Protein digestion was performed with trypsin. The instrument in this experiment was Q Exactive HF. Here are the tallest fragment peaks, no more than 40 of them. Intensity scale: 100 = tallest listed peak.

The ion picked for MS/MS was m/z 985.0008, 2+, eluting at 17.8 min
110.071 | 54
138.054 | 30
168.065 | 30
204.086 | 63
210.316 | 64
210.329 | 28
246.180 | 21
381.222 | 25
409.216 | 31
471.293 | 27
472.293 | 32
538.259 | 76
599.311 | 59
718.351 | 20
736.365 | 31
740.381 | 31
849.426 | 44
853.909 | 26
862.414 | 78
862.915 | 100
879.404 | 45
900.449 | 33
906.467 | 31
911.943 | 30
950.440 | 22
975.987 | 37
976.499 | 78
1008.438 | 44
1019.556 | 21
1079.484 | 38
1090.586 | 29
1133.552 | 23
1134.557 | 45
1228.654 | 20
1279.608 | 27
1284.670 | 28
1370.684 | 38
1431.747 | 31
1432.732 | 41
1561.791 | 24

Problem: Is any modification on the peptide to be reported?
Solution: Modifications to report: none.

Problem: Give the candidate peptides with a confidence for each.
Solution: VATHEFGHALGLHHTDVK
Confidence in the match: very strong

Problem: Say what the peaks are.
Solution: 110.071 (immonium H), 246.180 (y2), 381.222 (a4), 409.216 (b4), 538.259 (b5), 599.311 (y5), 718.351 (y6-H2O), 736.365 (y6), 849.426 (y15²⁺), 862.414 (b16²⁺), 862.915 (b16²⁺ M+1), 879.404 (b8), 906.467 (y8), 911.943 (b17²⁺), 950.440 (b9), 975.987 (parent-H2O²⁺), 1019.556 (y9), 1090.586 (y10), 1284.670 (y12), 1370.684 (b13), 1431.747 (y13)

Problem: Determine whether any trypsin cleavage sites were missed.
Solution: Missed cleavages: none.

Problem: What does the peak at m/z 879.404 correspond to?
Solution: m/z: 879.404 | Ion: b8 | Description: the first 8 residues (VATHEFGH), charge 1+

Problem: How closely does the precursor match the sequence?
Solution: m/z calculated: 985.0056. Resulting error: -4.8 ppm.

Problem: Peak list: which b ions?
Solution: b4, b5, b8, b9, b13, b16 and b17.